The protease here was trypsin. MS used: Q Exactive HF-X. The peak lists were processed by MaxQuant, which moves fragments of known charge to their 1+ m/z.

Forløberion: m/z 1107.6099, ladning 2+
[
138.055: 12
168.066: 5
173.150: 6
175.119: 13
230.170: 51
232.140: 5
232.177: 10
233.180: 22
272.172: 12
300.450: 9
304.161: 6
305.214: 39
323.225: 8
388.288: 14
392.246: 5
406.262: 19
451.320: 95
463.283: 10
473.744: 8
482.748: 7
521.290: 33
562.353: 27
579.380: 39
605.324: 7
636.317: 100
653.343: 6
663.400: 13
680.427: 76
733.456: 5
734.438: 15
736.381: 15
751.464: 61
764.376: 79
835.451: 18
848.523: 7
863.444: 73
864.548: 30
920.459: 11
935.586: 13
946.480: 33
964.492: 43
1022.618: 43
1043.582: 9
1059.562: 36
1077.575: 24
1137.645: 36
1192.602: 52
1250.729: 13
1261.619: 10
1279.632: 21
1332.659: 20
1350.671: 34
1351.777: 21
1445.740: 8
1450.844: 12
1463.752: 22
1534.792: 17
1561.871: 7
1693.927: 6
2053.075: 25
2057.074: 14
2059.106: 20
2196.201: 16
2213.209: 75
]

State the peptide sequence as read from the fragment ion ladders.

With m/z 1107.6099 and charge 2+, the precursor has a neutral mass of 2213.205 Da.

y ions: C-terminus first, starting mass water plus a proton (19.018):
y1 451.320: +432.302 = K(+304.21)
y2 579.380: +128.060 = Q
y3 680.427: +101.047 = T
y4 751.464: +71.037 = A
y5 864.548: +113.084 = L/I
y6 935.586: +71.038 = A
y7 1022.618: +87.032 = S
y8 1137.645: +115.027 = D
y9 1250.729: +113.084 = L/I
y10 1351.777: +101.048 = T
y11 1450.844: +99.067 = V
y13 1693.927: +243.083 = a gap that could be D + Q, or E + N, or G + W
Mass difference, last y ion to MH+: 520.29 = a gap that could be D + T, or E + S, after taking off the terminal +304.21

From a start of one proton (1.007), the b ions read from the N-terminal end:
b1 406.262: +405.255 = T with the terminal +304.21
b2 521.290: +115.028 = D
b3 636.317: +115.027 = D
b4 764.376: +128.059 = Q
b5 863.444: +99.068 = V
b6 964.492: +101.048 = T
b7 1077.575: +113.083 = L/I
b8 1192.602: +115.027 = D
b9 1279.632: +87.030 = S
b10 1350.671: +71.039 = A
b11 1463.752: +113.081 = L/I
b12 1534.792: +71.040 = A
MH+ - H2O - last b ion: 661.41 = a gap (residues unknown)

Answer: the peptide is [+304.2071]-TDDQVTIDSALATQK[+304.2071], with calculated mass 2213.204 Da. Note that the steps do not separate L from I.

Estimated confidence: very high, 99%
Annotated peaks:
636.317,b3
451.320,y1
764.376,b4
680.427,y3
863.444,b5
751.464,y4
1192.602,b8
1022.618,y7
964.492,b6
579.380,y2
305.214,whole tag
1137.645,y8
1059.562,b7-H2O
1350.671,b10
521.290,b2
946.480,b6-H2O
864.548,y5
562.353,y2-NH3
1077.575,b7
1463.752,b11
1351.777,y10
1279.632,b9
1332.659,b10-H2O
406.262,b1
835.451,a5
1534.792,b12
734.438,y4-NH3
736.381,a4
663.400,y3-NH3
935.586,y6
1250.729,y9
1450.844,y11
1261.619,b9-H2O
1445.740,b11-H2O
1561.871,y12-NH3
1693.927,y13
733.456,y4-H2O